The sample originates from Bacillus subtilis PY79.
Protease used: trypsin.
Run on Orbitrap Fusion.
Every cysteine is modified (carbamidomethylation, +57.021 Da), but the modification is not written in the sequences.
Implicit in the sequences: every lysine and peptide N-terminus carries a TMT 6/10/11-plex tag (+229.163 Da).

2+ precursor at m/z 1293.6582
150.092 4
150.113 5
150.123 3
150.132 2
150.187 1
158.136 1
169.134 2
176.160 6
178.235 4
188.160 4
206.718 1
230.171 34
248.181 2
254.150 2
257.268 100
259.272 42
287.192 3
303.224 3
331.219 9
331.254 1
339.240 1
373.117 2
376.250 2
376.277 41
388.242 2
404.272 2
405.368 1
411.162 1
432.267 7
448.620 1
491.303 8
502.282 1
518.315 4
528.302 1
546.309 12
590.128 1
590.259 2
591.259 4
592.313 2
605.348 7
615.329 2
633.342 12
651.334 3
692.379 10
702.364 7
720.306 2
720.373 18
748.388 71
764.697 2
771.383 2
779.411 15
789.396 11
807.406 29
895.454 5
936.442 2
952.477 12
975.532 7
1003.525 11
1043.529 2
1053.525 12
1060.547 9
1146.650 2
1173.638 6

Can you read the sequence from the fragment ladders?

The uncharged mass of the precursor at m/z 1293.6582 (2+) is 2585.302 Da.

From the C-terminus, the y series, with water plus one proton (19.018) as its origin:
y1 376.277: +357.259 = K(+229.16)
y2 491.303: +115.026 = D
y3 651.334: +160.031 = C(+57.02)
y4 748.388: +97.054 = P
y5 895.454: +147.066 = F
y6 952.477: +57.023 = G
y7 1053.525: +101.048 = T
MH+ exceeds the last y ion by 1532.78, corresponding to an unread stretch

The b ions, taken from the N-terminus, build up from a proton (1.007):
b1 331.219: +330.212 = T with the terminal +229.16
b2 432.267: +101.048 = T
b3 546.309: +114.042 = N
b4 633.342: +87.033 = S
b5 720.373: +87.031 = S
b6 807.406: +87.033 = S
b8 1003.525: +196.119 = a gap (could be P + V, in either order)
b9 1060.547: +57.022 = G
b10 1173.638: +113.091 = L/I

Between the cleavages of b 1173.638 and y 1053.525, by the precursor mass: 360.15 = an unread stretch

Partial sequence: TTNSSS[196.119]GL[360.15]TGFPCDK. L is written for L/I.

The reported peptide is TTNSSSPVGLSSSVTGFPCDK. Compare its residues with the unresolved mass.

Gap 196.119 -> PV (196.121)
Gap 360.15 -> SSSV (360.164)
The whole peptide comes to 2585.305 Da, against 2585.302 measured.

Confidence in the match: 99%
Annotated peaks:
748.388 → y4
376.277 → y1
230.171 → intact tag
807.406 → b6
720.373 → b5
779.411 → a6
633.342 → b4
952.477 → y6
1053.525 → y7
546.309 → b3
789.396 → b6-H2O
1003.525 → b8
692.379 → a5
331.219 → b1
1060.547 → b9
491.303 → y2
605.348 → a4
975.532 → a8
432.267 → b2
702.364 → b5-H2O
1173.638 → b10
895.454 → y5
518.315 → a3
651.334 → y3
303.224 → a1
254.150 → internal-PVG
404.272 → a2
615.329 → b4-H2O
1043.529 → b9-NH3
373.117 → internal-PCD
528.302 → b3-H2O